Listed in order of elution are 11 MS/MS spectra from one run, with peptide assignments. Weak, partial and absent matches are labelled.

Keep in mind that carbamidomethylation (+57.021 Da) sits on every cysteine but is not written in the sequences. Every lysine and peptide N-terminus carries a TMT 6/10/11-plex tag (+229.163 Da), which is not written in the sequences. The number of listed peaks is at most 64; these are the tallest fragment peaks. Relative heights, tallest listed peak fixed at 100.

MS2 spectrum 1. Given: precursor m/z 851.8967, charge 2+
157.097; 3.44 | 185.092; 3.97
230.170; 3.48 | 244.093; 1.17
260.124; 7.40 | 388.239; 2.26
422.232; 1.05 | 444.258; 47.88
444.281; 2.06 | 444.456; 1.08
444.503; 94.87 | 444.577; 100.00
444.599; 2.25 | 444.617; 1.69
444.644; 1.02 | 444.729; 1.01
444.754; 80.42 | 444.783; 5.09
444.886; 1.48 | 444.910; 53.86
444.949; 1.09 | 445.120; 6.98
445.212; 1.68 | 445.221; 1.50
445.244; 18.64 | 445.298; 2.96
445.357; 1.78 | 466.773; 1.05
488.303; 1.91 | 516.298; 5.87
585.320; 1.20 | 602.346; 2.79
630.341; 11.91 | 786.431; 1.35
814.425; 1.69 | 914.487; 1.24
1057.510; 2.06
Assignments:
230.170 whole tag
260.124 y(3)
388.239 b(2)
488.303 a(3)
516.298 b(3)
602.346 a(4)
630.341 b(4)
786.431 a(6)
814.425 b(6)
1057.510 b(8)
Likeliest peptide: GTQNPSQDQGNSPSG (good, 85%)
Mods: only the fixed ones; Peptide ends: one end was not made by the enzyme

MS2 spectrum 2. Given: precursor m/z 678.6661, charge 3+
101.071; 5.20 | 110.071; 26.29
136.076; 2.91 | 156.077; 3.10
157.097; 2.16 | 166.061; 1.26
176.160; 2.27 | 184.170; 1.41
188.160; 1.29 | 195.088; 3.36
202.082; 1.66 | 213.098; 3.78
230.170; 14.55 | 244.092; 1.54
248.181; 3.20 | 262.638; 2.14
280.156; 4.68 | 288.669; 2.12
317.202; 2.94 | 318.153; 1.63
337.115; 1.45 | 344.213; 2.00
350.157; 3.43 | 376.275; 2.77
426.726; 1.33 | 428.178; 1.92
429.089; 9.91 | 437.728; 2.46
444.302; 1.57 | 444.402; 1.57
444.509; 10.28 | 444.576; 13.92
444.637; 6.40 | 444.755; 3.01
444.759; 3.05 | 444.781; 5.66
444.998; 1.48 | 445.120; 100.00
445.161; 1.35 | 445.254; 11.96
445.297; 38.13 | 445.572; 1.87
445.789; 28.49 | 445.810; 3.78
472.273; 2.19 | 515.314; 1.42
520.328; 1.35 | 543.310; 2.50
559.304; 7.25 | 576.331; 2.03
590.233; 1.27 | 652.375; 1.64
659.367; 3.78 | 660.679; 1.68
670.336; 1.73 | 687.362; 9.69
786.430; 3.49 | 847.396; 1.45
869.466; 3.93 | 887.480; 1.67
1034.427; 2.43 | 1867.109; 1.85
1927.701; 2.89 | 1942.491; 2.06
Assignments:
101.071 imm(Q)
110.071 imm(H)
156.077 y(1)
195.088 y(2)-18
213.098 y(2)
230.170 whole tag
317.202 b(1)
350.157 y(3)
428.178 internal-PSQD
559.304 b(3)
590.233 y(5)-17
659.367 a(4)
670.336 b(4)-17
687.362 b(4)
786.430 b(5)
869.466 b(6)-18
887.480 b(6)
1034.427 y(9)
Likeliest peptide: SQNQVTIPSQDQEHGH (firm, 99%)
Mods: only the fixed ones; Source protein: Semenogelin-2 (SEMG2, Q02383); Peptide ends: one end was not made by the enzyme

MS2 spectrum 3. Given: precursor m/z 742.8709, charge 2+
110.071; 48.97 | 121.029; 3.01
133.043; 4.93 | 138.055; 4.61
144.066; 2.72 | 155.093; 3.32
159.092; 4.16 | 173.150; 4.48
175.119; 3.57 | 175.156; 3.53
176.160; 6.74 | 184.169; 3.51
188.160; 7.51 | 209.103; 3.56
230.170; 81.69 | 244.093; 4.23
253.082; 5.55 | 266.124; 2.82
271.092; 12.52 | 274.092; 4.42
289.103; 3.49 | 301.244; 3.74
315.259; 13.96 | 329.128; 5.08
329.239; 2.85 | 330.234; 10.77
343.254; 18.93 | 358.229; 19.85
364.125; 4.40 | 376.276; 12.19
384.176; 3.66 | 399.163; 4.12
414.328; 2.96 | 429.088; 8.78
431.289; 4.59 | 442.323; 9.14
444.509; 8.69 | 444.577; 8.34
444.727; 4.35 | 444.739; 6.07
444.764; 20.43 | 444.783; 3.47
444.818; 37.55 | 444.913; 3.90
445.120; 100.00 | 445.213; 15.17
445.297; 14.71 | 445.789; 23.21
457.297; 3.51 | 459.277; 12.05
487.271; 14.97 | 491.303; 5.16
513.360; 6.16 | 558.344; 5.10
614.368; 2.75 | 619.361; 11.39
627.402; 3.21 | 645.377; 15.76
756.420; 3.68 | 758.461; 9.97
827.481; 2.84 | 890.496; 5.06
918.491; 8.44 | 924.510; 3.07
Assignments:
110.071 imm(H)
133.043 imm(C(cam))
230.170 whole tag
244.093 y(2)-18
301.244 a(1)
329.239 b(1)
399.163 y(3)
457.297 b(2)
558.344 b(3)
645.377 b(4)
758.461 b(5)
890.496 a(6)
918.491 b(6)
Likeliest peptide: VQTSLCPAHQD (fair, 75%)

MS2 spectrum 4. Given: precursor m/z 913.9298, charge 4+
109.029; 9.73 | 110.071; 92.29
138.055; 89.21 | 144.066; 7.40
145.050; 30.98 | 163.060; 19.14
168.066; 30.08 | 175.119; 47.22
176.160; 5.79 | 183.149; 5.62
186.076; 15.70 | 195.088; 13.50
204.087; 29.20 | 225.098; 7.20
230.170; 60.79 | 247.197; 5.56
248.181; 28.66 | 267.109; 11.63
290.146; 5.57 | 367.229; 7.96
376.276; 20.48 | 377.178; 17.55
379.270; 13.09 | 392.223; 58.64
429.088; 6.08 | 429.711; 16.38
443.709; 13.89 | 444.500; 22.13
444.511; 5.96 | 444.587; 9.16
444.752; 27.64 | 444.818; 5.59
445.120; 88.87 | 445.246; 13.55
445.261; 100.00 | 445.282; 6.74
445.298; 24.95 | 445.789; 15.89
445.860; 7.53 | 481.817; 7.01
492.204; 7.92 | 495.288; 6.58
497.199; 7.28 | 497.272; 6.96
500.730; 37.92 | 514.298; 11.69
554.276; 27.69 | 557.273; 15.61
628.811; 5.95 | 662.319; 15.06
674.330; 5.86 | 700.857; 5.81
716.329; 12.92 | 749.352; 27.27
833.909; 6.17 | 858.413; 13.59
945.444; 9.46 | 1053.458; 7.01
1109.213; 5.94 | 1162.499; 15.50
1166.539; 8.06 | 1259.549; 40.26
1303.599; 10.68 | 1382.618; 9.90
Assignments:
110.071 imm(H)
175.119 y(1)
230.170 whole tag
290.146 y(2)
443.709 b(6)^2
497.199 internal-TEHE
500.730 b(7)^2
557.273 b(8)^2
662.319 b(4)
749.352 b(5)
1053.458 y(8)
1166.539 y(9)
1303.599 y(10)
Likeliest peptide: ESSESHNIVITEHEVAQDDHLTQQYNEDR (good, 90%)
Mods: only the fixed ones; Source protein: Semenogelin-2 (SEMG2, Q02383); Peptide ends: one end was not made by the enzyme

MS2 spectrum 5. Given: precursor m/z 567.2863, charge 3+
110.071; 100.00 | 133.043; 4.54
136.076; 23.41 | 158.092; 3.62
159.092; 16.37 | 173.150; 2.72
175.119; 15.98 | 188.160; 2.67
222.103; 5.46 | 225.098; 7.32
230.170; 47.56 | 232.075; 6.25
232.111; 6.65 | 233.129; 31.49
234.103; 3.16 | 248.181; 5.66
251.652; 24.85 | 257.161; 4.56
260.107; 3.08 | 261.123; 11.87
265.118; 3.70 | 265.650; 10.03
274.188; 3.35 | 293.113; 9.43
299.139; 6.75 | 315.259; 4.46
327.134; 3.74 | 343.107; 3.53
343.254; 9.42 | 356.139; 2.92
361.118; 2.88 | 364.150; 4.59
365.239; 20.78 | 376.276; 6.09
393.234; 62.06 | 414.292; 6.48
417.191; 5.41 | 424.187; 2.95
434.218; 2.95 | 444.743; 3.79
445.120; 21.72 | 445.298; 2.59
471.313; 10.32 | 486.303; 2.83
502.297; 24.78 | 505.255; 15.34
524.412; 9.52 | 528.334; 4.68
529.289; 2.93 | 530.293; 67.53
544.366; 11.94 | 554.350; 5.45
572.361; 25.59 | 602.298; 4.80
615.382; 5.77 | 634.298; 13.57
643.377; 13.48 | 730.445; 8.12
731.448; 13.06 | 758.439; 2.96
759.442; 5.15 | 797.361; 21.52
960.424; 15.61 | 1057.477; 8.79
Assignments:
110.071 imm(H)
133.043 imm(C(cam))
136.076 imm(Y)
158.092 y(1)-17
175.119 y(1)
230.170 whole tag
232.075 internal-AC
232.111 internal-CV-28
233.129 internal-PY-28
257.161 y(2)-17
260.107 internal-CV
261.123 internal-PY
265.118 internal-YE-28
265.650 b(2)^2
274.188 y(2)
293.113 internal-YE
299.139 internal-YY-28
327.134 internal-YY
343.107 internal-EAC-18
361.118 internal-EAC
364.150 internal-YEA
365.239 a(1)
393.234 b(1)
417.191 y(3)-17
424.187 internal-PYY
434.218 y(3)
502.297 a(2)
505.255 y(4)
530.293 b(2)
615.382 a(3)
634.298 y(5)
643.377 b(3)
797.361 y(6)
960.424 y(7)
1057.477 y(8)
Likeliest peptide: YHLPYYEACVR (firm, 99%)
Mods: only the fixed ones; Source protein: Mucin-6 (MUC6, Q6W4X9); Peptide ends: one end was not made by the enzyme

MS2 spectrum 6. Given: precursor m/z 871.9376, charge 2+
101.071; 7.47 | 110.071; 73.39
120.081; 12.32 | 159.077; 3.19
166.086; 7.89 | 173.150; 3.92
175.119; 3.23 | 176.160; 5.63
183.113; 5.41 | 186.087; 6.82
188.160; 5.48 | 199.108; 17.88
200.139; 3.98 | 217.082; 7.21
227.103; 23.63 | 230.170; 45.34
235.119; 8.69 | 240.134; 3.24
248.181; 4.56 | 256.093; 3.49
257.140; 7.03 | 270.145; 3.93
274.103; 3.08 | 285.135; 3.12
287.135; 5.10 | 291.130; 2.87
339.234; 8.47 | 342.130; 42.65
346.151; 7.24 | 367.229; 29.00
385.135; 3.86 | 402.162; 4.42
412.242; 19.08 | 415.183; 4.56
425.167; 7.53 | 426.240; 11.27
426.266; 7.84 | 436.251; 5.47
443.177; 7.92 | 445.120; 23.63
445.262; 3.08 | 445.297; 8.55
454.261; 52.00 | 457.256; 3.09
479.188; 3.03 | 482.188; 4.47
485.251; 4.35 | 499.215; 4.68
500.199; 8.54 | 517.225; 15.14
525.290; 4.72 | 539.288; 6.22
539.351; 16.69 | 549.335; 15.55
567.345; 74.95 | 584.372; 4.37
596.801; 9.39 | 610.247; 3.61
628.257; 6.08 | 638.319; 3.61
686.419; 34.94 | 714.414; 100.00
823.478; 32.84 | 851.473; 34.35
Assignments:
101.071 imm(Q)
110.071 imm(H)
120.081 imm(F)
159.077 internal-TG
166.086 y(1)
186.087 internal-GQ
199.108 internal-PE-28
217.082 internal-DT
227.103 internal-PE
230.170 whole tag
235.119 internal-HP
256.093 internal-DTG-18
257.140 internal-FH-28
274.103 internal-DTG
285.135 internal-FH
287.135 internal-TGQ
339.234 a(1)
342.130 internal-PED
367.229 b(1)
402.162 internal-DTGQ
426.266 a(2)
436.251 b(2)-18
443.177 internal-PEDT
454.261 b(2)
479.188 internal-HPED
485.251 internal-SLFH
500.199 internal-PEDTG
539.288 b(7)^2
539.351 a(3)
549.335 b(3)-18
567.345 b(3)
596.801 b(8)^2
628.257 internal-PEDTGQ
638.319 b(9)-18^2
686.419 a(4)
714.414 b(4)
823.478 a(5)
851.473 b(5)
Likeliest peptide: HSLFHPEDTGQVF (firm, 99%)
Mods: only the fixed ones; Source protein: Prostate-specific antigen (KLK3, P07288); Peptide ends: one end was not made by the enzyme

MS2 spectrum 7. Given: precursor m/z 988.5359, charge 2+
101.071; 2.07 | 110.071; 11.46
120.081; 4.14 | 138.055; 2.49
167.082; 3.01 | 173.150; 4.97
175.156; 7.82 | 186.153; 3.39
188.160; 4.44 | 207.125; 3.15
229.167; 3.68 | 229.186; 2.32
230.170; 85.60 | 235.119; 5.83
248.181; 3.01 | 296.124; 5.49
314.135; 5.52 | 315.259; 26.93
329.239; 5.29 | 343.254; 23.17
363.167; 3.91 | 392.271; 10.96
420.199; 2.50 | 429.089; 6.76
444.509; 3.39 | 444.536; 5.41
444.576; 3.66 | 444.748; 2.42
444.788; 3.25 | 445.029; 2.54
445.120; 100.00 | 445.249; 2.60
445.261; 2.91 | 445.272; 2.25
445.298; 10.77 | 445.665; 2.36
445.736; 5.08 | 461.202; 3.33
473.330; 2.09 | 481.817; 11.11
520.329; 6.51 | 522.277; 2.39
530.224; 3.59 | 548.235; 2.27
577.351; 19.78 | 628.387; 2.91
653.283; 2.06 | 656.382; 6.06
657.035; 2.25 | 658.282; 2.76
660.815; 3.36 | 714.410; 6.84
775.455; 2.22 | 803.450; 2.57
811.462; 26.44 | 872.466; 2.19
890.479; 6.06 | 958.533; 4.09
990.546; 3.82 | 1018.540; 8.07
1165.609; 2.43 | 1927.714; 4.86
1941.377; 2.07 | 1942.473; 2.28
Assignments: no assignments
Likeliest peptide: no reliable match

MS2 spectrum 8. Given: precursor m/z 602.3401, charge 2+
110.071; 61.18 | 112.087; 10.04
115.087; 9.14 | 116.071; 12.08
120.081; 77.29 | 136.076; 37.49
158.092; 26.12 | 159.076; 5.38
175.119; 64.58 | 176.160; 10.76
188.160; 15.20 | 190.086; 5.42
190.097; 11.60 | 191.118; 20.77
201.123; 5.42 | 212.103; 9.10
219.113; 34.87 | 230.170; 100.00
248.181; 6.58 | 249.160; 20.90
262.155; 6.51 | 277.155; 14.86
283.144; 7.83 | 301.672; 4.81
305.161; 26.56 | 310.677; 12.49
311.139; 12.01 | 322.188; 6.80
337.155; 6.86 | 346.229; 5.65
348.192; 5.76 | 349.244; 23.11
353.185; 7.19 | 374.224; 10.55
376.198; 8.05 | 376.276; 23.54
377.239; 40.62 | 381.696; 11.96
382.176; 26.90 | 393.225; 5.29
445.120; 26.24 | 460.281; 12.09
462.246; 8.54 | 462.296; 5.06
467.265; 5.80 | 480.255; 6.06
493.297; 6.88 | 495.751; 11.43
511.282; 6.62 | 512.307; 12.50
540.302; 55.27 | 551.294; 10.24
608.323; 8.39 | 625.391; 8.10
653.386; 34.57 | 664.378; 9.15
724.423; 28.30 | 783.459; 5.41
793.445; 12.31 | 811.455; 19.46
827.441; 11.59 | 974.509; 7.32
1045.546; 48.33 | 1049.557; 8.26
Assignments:
112.087 imm(R-17)
120.081 imm(F)
136.076 imm(Y)
158.092 y(1)-17
159.076 internal-AS
175.119 y(1)
191.118 internal-AF-28
219.113 internal-AF
230.170 whole tag
249.160 internal-YI-28
277.155 internal-YI
305.161 y(2)-17
322.188 y(2)
348.192 internal-YIA
349.244 a(1)
376.198 y(3)-17
377.239 b(1)
393.225 y(3)
462.246 y(4)-18
480.255 y(4)
512.307 a(2)
540.302 b(2)
551.294 y(5)
625.391 a(3)
653.386 b(3)
664.378 y(6)
724.423 b(4)
783.459 a(5)
793.445 b(5)-18
811.455 b(5)
827.441 y(7)
Likeliest peptide: FYIASAFR (firm, 99%)
Mods: only the fixed ones; Peptide ends: one end was not made by the enzyme

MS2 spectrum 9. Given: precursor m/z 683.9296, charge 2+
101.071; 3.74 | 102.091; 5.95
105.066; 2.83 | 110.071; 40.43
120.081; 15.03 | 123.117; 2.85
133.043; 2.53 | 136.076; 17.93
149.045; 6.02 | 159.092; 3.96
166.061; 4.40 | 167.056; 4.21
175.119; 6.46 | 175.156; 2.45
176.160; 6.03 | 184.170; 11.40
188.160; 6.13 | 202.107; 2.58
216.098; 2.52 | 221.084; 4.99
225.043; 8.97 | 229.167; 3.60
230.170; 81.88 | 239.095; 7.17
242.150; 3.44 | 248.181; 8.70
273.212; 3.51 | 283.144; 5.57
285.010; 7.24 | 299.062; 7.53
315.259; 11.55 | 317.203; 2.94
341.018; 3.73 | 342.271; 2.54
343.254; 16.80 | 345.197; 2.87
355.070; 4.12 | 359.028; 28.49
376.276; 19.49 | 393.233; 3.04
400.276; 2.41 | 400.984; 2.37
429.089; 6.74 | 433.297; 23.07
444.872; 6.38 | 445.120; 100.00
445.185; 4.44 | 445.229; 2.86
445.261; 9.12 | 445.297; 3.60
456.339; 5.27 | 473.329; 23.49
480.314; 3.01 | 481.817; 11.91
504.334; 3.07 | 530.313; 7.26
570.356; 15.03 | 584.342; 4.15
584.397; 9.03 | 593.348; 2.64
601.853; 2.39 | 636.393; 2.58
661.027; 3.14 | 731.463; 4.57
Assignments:
101.071 imm(Q)
120.081 imm(F)
136.076 imm(Y)
230.170 whole tag
315.259 a(1)
343.254 b(1)
376.276 y(1)
456.339 b(2)
473.329 y(2)
584.397 b(3)
636.393 y(3)
731.463 b(4)
Likeliest peptide: ILQFYPK (firm, 98%)
Mods: only the fixed ones; Source protein: Angiotensin-converting enzyme (ACE, P12821); Peptide ends: one end was not made by the enzyme

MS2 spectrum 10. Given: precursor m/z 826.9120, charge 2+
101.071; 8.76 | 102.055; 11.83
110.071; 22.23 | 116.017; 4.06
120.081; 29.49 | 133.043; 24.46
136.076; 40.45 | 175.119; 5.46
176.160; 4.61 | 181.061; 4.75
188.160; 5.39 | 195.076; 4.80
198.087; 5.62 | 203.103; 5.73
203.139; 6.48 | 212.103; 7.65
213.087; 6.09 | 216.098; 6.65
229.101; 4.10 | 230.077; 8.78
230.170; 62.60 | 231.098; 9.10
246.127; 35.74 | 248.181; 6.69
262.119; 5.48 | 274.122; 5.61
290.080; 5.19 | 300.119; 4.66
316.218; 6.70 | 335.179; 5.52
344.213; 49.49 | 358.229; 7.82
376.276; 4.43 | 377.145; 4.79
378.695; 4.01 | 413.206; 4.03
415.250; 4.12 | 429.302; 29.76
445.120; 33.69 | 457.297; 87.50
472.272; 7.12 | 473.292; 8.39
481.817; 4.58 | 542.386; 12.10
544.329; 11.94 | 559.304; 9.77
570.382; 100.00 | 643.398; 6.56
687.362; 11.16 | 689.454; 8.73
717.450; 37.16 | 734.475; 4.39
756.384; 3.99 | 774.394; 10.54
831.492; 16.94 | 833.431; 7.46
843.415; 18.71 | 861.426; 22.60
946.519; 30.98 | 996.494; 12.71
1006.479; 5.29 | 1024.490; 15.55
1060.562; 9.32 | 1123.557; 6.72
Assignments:
102.055 imm(E)
120.081 imm(F)
133.043 imm(C(cam))
198.087 internal-NT-18
203.103 internal-TE-28
203.139 y(2)
213.087 internal-TE-18
216.098 internal-NT
230.077 internal-ND
230.170 whole tag
231.098 internal-TE
246.127 internal-CL-28
262.119 internal-FN
274.122 internal-CL
290.080 internal-EC
316.218 a(1)
344.213 b(1)
377.145 internal-FND
429.302 a(2)
457.297 b(2)
542.386 a(3)
570.382 b(3)
689.454 a(4)
717.450 b(4)
831.492 b(5)
946.519 b(6)
1060.562 b(7)
Likeliest peptide: NLLFNDNTECLA (firm, 99%)
Mods: only the fixed ones; Source protein: Lactotransferrin (LTF, P02788); Peptide ends: one end was not made by the enzyme

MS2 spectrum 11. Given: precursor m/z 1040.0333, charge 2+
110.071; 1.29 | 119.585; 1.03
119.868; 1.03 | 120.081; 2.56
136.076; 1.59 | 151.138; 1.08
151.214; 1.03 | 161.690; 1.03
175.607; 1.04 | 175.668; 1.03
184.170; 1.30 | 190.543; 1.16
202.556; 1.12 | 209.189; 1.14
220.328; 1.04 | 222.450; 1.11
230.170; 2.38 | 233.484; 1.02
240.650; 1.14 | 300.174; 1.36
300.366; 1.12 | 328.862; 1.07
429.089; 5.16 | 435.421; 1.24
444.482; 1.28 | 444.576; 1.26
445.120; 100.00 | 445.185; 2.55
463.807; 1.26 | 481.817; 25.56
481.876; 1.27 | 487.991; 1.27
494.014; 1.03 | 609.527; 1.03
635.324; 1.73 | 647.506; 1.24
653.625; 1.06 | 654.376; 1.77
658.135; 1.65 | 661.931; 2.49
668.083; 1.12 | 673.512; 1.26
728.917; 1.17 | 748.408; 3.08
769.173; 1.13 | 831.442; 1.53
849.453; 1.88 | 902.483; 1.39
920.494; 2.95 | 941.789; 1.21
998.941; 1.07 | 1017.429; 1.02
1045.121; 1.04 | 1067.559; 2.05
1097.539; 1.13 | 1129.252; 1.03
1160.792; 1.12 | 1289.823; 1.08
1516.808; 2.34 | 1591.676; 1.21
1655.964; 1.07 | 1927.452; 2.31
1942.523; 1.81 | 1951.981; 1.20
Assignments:
120.081 imm(F)
136.076 imm(Y)
230.170 whole tag
635.324 b(3)
748.408 b(4)
831.442 b(5)-18
849.453 b(5)
902.483 b(6)-18
920.494 b(6)
1067.559 b(7)
Likeliest peptide: EEFLTAFLQNYQLAY (fair, 65%)

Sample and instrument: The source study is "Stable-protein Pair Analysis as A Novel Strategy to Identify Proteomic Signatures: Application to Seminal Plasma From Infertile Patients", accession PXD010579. The analysed material came from Homo sapiens. The study sought seminal plasma proteome signatures of infertile men grouped by semen parameters (normozoospermic, asthenozoospermic, oligozoospermic, azoospermic; 4 each). It used TMT 10-plex quantification in two multiplex pools, each with 8 patient samples plus a pooled internal control, and analysed stable-protein pairs. The single deposited run is one multiplexed pool mixing several patient groups. Recorded for this sample: material: seminal plasma. The protein sample was treated with trypsin for digestion. Recorded with HCD fragmentation (instrument: LTQ Orbitrap Velos).